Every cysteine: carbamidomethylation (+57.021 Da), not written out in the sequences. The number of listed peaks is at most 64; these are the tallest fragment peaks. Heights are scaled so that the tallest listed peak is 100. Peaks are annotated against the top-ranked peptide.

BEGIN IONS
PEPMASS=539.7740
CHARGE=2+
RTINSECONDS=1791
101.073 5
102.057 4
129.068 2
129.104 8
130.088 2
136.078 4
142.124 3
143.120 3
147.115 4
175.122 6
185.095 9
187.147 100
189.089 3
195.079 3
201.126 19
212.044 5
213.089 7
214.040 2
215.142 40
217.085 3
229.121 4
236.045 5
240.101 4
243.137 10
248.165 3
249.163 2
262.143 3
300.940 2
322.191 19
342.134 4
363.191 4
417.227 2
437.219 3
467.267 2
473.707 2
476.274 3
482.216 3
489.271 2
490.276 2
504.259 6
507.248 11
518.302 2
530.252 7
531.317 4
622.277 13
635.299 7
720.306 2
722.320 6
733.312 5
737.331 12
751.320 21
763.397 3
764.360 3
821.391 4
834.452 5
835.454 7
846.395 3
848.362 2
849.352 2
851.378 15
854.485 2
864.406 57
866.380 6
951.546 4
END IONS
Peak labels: 147.115 = y1; 262.143 = y2; 363.191 = y3; 507.248 = y5; 622.277 = y6; 751.320 = y7; 864.406 = y8; 215.142 = b2; 129.104 = y1-18; 130.088 = y1-17; 733.312 = y7-18; 846.395 = y8-18; 187.147 = a2; 189.089 = internal-ST; 217.085 = internal-TD; 243.137 = internal-IE; 102.057 = E immonium
Best candidate: TIIEDGSTDK [firm]
Modifications: none; Monoisotopic mass: 1077.5190 Da; Share of listed intensity explained: 56%; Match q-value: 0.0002; Source protein: Signal peptide peptidase SppA (sppA, A0AAW9K6V7); Location: 55-64; Organism: Carnobacterium maltaromaticum
Probable second peptide in the scan: DPENGEDFR/2 at m/z 539.73, with 175.122 = y1; 213.089 = b2; 322.191 = y2; 342.134 = b3; 437.219 = y3; 737.331 = y6; 866.380 = y7

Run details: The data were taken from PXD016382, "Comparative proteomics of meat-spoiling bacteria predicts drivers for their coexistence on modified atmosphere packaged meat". The digesting enzyme was trypsin. Fragment spectra were generated by HCD and measured on Q Exactive HF-X.